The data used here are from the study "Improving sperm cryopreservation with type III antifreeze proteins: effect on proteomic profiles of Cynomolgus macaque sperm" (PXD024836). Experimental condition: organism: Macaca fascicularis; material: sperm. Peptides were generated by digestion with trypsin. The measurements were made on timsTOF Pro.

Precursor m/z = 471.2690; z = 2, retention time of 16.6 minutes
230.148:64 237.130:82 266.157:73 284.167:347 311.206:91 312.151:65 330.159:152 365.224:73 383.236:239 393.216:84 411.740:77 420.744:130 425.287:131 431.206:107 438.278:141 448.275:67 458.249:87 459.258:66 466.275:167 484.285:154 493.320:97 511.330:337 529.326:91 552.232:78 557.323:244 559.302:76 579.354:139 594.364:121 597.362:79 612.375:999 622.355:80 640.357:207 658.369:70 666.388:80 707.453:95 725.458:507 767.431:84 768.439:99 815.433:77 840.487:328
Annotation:
230.148,internal-TK
237.130,internal-VH
266.157,y(2)-H2O
284.167,y(2)
312.151,b(3)-H2O
330.159,b(3)
365.224,y(3)-H2O
383.236,y(3)
411.740,y(7)-H2O 2+
420.744,y(7) 2+
431.206,b(4)
466.275,internal-TKVH
493.320,y(4)-H2O
511.330,y(4)
559.302,b(5)
594.364,y(5)-H2O
612.375,y(5)
640.357,b(6)-H2O
658.369,b(6)
707.453,y(6)-H2O
725.458,y(6)
840.487,y(7)
Putative peptide: TDLTKVHK
Chance of being right: 99%
Lower-ranked matches: -
Elemental formula: C41H72N12O13
Backbone bonds with an ion: 6 of 7
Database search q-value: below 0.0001
Measured neutral mass: 940.523 Da
Residues the ladder does not order: H7-K8